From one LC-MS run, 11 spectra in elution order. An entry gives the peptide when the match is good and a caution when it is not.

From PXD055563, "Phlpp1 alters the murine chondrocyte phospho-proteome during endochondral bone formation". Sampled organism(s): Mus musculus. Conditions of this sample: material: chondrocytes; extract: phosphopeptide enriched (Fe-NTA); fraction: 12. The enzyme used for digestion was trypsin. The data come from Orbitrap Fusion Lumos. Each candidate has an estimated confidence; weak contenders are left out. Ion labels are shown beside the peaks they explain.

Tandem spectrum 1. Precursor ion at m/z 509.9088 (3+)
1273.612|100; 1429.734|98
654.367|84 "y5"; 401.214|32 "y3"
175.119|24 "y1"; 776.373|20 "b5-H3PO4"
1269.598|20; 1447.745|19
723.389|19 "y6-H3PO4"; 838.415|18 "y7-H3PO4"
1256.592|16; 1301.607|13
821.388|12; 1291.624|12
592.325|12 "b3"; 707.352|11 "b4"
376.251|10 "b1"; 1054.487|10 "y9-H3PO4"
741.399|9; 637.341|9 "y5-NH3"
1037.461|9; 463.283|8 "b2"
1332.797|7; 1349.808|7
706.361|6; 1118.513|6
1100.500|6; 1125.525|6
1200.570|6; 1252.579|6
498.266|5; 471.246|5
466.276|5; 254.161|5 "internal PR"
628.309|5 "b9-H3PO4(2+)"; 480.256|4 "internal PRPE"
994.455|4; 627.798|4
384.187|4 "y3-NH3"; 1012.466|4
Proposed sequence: [+304.2071]-ASEDS[+79.9663]PRPER - 99%
Elemental formula: C53[13C]7H100N17[15N]2O25P
Calculated mass: 1526.7051 Da
Error: -0.3 ppm
Share of listed intensity explained: 42%

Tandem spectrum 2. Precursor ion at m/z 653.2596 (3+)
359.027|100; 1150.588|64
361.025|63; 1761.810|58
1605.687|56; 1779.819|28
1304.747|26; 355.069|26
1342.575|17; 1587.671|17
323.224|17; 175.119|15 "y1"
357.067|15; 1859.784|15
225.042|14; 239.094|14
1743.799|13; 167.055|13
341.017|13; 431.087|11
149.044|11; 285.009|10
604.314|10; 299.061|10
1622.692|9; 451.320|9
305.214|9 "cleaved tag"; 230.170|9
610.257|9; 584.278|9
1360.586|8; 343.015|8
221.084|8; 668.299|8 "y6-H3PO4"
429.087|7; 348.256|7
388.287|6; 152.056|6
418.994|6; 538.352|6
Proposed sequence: [+304.2071]-DGY[+79.9663]GGSRDSYS[+79.9663]SSR - 10%; or [+304.2071]-DGY[+79.9663]GGSRDSYSSS[+79.9663]R - 10%; or [+304.2071]-DGY[+79.9663]GGSRDS[+79.9663]YSSSR - 10%; or [+304.2071]-DGY[+79.9663]GGSRDSYSS[+79.9663]SR - 5%; or another sequence or form - 65%

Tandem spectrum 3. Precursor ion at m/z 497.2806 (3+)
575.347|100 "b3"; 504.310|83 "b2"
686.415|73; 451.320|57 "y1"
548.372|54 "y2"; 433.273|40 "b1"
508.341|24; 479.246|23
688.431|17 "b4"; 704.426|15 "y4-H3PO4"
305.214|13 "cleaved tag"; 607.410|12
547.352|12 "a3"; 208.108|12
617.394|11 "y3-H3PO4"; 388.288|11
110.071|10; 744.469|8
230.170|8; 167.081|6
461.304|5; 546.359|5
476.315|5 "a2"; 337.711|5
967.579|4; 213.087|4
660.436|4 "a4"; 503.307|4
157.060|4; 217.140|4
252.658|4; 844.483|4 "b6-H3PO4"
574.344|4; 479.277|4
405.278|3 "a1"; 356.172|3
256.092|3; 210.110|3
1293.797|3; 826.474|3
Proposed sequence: [+304.2071]-QAALSS[+79.9663]PK[+304.2071] - 85%; or [+304.2071]-QAALS[+79.9663]SPK[+304.2071] - 15%
Elemental formula: C50[13C]14H111N12[15N]4O21P
Calculated mass: 1488.8198 Da
Error: +0.1 ppm
Share of listed intensity explained: 63%

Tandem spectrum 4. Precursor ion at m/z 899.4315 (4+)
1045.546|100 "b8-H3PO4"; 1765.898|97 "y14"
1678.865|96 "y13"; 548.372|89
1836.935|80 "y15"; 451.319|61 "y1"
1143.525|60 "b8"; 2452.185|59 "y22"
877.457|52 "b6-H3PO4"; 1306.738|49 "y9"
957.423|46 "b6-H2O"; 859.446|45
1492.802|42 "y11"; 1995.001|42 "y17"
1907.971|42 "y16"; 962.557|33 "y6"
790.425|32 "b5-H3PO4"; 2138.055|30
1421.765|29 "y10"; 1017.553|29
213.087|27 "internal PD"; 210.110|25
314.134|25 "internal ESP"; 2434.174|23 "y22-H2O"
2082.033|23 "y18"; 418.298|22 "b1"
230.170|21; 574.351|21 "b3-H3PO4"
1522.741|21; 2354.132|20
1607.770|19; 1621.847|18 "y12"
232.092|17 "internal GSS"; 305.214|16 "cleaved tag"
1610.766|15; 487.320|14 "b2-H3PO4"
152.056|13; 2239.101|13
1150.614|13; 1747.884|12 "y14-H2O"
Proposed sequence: [+304.2071]-LS[+79.9663]SSESPAPDTGSSAASGEADTSRPGTQQK[+304.2071] - 55%; or [+304.2071]-LSS[+79.9663]SESPAPDTGSSAASGEADTSRPGTQQK[+304.2071] - 20%; or [+304.2071]-LSSS[+79.9663]ESPAPDTGSSAASGEADTSRPGTQQK[+304.2071] - 20%

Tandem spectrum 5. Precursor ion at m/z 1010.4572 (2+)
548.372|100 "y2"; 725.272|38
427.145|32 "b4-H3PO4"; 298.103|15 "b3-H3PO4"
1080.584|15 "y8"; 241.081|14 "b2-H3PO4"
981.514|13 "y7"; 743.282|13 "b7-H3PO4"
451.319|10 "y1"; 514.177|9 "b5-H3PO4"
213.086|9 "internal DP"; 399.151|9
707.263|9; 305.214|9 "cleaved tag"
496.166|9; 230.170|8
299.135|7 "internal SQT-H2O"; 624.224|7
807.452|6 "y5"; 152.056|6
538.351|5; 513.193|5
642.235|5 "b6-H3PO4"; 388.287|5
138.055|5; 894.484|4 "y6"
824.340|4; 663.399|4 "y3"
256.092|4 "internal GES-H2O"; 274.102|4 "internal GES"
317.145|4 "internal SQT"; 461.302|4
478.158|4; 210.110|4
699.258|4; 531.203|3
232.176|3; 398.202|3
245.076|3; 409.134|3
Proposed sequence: [+42.0106]-S[+79.9663]EGESQTVVSSGSDPK[+304.2071] - 99%
Elemental formula: C73[13C]7H132N19[15N]2O37P
Calculated mass: 2018.9006 Da
Error: -0.4 ppm
Share of listed intensity explained: 67%

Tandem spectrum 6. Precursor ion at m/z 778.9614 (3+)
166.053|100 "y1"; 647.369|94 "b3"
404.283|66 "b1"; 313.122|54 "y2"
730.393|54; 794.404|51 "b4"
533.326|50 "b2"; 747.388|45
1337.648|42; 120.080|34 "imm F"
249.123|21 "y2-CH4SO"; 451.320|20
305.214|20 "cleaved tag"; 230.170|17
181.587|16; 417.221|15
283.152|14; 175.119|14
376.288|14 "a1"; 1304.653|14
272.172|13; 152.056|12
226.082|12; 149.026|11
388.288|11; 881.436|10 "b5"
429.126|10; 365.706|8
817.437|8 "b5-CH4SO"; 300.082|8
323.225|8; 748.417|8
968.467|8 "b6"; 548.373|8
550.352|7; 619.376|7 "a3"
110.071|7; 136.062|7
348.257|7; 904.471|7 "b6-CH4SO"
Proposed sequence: [+304.2071]-VENM[+15.9949]SSNQDGNDS[+79.9663]DEFM[+15.9949] - 90%; or [+304.2071]-VENM[+15.9949]SS[+79.9663]NQDGNDSDEFM[+15.9949] - 5%
Elemental formula: C82[13C]7H137N22[15N]2O43PS2
Calculated mass: 2333.8626 Da
Error: -0.1 ppm
Share of listed intensity explained: 58%

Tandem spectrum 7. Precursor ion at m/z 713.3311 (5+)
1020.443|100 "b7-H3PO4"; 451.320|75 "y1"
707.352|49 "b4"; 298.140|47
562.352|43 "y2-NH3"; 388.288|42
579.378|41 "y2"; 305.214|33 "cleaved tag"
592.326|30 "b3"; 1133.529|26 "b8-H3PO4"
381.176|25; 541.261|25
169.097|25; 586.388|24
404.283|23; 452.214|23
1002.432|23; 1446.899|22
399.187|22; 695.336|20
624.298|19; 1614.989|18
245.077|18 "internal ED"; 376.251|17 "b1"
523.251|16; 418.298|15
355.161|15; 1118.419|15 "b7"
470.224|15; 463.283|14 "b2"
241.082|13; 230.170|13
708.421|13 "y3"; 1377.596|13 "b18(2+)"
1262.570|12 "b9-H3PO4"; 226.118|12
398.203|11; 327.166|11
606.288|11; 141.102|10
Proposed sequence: [+304.2071]-ASEDES[+79.9663]DLEDEEEK[+304.2071]SQEDTEQK[+304.2071] - 99%
Elemental formula: C124[13C]21H232N29[15N]6O65P
Calculated mass: 3561.6189 Da
Error: +0.1 ppm
Share of listed intensity explained: 50%

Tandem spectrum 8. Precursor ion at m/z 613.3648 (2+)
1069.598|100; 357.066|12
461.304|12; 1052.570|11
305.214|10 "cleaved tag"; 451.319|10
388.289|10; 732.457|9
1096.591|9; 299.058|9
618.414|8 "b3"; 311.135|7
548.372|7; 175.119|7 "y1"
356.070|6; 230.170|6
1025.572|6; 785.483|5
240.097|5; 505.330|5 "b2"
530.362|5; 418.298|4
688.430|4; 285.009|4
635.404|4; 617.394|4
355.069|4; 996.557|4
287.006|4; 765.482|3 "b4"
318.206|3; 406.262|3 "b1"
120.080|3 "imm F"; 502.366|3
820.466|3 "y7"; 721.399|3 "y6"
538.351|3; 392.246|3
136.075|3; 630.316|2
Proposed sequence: [+304.2071]-TVLFTNAR - 60%; or [+304.2071]-TVIFTQGR - 10%; or another sequence or form - 30%

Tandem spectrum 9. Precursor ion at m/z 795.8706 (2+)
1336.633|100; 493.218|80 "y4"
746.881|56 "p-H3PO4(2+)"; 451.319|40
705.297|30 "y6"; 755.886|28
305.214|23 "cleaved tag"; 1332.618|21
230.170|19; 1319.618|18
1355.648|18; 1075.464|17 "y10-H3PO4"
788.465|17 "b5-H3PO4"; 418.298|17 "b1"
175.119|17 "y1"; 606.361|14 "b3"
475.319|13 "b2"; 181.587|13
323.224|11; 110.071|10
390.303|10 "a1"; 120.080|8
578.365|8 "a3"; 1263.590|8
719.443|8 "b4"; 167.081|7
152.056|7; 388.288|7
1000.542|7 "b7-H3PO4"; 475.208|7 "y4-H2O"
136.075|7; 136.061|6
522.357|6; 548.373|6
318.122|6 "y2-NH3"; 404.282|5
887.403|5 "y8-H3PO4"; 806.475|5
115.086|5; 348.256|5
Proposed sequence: [+304.2071]-LGMLS[+79.9663]PDGTC[+57.0215]R - 99%
Elemental formula: C56[13C]7H109N16[15N]2O23PS2
Calculated mass: 1589.7268 Da
Error: -0.1 ppm
Share of listed intensity explained: 48%

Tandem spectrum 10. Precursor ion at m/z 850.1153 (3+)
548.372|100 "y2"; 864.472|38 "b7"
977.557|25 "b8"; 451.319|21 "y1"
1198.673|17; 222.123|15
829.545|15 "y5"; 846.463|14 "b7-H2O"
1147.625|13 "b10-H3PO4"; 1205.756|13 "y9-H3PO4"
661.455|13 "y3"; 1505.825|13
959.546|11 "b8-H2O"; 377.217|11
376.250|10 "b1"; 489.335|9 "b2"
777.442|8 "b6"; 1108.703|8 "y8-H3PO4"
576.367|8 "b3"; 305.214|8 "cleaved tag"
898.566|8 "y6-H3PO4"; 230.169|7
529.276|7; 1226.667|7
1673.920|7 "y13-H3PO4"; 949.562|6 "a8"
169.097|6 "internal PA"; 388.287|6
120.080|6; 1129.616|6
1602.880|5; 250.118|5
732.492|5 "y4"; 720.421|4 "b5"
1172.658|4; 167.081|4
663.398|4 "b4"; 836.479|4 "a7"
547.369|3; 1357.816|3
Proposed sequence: [+304.2071]-ALSSGGSITS[+79.9663]PPLS[+79.9663]PALPK[+304.2071] - 90%; or [+304.2071]-ALSSGGSIT[+79.9663]SPPLS[+79.9663]PALPK[+304.2071] - 5%
Elemental formula: C95[13C]14H186N22[15N]4O38P2
Calculated mass: 2547.3248 Da
Error: -0.3 ppm
Share of listed intensity explained: 75%

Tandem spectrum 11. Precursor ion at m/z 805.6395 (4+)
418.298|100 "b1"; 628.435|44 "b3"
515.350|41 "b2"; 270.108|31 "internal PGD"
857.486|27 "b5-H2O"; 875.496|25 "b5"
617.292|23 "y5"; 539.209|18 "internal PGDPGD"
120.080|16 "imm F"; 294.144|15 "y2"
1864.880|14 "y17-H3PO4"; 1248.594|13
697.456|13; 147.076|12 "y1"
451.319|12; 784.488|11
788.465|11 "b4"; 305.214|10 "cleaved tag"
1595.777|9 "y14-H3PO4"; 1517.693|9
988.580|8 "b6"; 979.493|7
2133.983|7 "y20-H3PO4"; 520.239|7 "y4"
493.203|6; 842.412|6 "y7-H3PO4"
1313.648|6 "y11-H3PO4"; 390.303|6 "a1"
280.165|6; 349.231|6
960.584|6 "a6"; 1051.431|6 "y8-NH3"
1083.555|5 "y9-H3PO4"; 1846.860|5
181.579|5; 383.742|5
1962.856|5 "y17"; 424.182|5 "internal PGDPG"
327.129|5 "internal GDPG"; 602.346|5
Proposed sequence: [+304.2071]-LPLC[+57.0215]SLPGDPGDGPQTELQRS[+79.9663]PPEFQ - 99%
Elemental formula: C131[13C]7H217N34[15N]2O48PS
Calculated mass: 3218.5280 Da
Error: +0.3 ppm
Share of listed intensity explained: 82%